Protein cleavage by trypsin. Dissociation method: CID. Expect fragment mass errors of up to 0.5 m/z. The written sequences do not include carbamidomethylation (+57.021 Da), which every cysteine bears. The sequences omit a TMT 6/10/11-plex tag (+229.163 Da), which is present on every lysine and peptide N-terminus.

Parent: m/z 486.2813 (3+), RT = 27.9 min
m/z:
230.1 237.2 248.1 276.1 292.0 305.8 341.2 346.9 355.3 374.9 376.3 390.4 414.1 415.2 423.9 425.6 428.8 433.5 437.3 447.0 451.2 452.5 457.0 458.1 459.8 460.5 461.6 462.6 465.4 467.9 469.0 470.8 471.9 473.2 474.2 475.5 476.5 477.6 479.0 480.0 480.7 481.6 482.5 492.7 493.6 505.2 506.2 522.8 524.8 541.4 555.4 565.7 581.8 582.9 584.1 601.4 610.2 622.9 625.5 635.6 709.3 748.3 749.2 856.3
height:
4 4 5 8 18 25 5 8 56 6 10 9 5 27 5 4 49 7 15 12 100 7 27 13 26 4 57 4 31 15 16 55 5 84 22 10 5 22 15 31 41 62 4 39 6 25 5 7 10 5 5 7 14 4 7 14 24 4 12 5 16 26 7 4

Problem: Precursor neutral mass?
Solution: Subtract 1.00728 from the m/z and multiply the result by 3: 1455.822 Da.

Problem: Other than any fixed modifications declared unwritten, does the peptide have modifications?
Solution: No, nothing to report.

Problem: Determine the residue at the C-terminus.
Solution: K = lysine.

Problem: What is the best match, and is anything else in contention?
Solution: ENHVFQPK
Reliability: 0.99

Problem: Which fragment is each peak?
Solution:
ion	m/z
b3^2+	305.8
b4^2+	355.3
y1	376.3
b5^2+	428.8
y2 or b2	473.2
y6^2+ or b6^2+	492.7
y3	601.4
b3	610.2
b4	709.3
y4	748.3
y4 isotope	749.2
b5	856.3

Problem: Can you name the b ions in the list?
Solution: b3, b4 and b5.

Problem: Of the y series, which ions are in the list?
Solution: y1, y3 and y4.

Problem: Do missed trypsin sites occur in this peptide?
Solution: Count: 0.

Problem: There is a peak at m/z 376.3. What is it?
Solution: m/z 376.3 is y1: the last residue (K), charge 1+.